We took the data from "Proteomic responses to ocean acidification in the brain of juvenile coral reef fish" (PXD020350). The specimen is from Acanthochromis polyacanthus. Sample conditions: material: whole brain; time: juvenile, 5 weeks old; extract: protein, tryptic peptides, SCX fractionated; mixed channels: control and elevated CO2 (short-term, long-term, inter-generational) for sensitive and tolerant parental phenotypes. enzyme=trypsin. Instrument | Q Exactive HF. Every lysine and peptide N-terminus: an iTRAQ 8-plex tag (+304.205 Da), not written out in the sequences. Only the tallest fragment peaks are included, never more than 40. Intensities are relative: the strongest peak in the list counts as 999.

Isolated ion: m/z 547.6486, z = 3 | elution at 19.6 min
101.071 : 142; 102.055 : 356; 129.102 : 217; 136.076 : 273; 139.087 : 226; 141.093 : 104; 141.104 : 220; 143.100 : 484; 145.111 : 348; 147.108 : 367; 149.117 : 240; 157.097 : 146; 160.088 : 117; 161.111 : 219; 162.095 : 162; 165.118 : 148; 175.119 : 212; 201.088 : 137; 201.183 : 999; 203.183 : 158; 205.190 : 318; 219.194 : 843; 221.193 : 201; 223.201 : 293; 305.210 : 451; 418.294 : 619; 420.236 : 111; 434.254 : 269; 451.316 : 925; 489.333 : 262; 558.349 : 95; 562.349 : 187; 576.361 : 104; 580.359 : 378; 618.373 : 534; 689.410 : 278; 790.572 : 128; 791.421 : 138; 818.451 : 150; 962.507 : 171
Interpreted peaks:
ion	m/z
y1 +K	451.316
y2 +E	580.359
b1 +L	418.294
b2 +A	489.333
b3 +E	618.373
b4 +A	689.410
b5 +E	818.451
b7 +SG	962.507
y2-H2O	562.349
imm E	102.055
tag ion	305.210
Assignment: LAEAESGVEK (0.99)
Molecular formula: C57[13C]14H121N17[15N]2O24 | Precursor mass error: -0.2 ppm | Residues whose order the peaks leave open: S6-G7